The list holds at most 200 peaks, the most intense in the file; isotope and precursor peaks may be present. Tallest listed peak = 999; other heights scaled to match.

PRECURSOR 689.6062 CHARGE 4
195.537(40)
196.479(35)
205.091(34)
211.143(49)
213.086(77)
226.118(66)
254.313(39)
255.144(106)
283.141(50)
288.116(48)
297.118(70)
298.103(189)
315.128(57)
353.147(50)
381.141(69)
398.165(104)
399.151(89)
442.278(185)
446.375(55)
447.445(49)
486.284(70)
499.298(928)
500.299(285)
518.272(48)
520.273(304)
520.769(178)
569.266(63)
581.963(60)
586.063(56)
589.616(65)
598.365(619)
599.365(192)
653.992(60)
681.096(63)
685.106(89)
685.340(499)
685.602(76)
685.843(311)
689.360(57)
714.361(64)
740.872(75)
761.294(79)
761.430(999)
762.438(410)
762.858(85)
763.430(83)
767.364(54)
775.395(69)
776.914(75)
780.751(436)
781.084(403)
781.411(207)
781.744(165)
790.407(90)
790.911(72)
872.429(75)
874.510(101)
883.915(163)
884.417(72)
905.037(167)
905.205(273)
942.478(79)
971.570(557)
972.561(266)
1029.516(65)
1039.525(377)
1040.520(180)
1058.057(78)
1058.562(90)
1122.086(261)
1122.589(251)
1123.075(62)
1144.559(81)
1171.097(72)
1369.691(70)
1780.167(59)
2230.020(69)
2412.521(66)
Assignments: y4 (442.278), y5 (499.298), y6 (598.365), y7 (761.430), y8 (874.510), y9 (971.570), y9 2+ (486.284), y19 2+ (1058.057), y21 2+ (1122.086), y22 3+ (780.751), b3 (315.128), y2-NH3 (255.144), b3-H2O (297.118), b3-NH3 (298.103), b4-H2O (398.165), b4-NH3 (399.151), b15-NH3 2+ (762.858), b17-H2O 2+ (883.915), precursor-H2O 4+ (685.106), precursor-NH3 4+ (685.340), PI internal (211.143), DP internal (213.086), PGA internal (226.118), GET internal (288.116), y5 13C (500.299), y6 13C (599.365), y7 13C (762.438), y22 3+ 13C (781.084), b17-H2O 2+ 13C (884.417), y19 2+ 13C (1058.562), y21 2+ 13C (1122.589)
First choice: QGETPGASSDLNRLDKDPIYVGGLPR [high]
Modifications: none | Theoretical neutral mass: 2754.3937 Da | Precursor error: +0.7 ppm | Matched intensity: 62% | Source protein: Laminin subunit alpha-1 (LAMA1, P25391) | Location: 2416-2441 | Residues the ladder does not order: Q1-E3, G6-A7, S8-D17, G23-R26

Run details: Species of origin: Homo sapiens. Experimental condition: strain: SKOV3; material: exosomes from cell culture; health: epithelial ovarian cancer; method: Q Exactive LC-MS/MS. Proteins were proteolysed with trypsin. Fragmentation: HCD.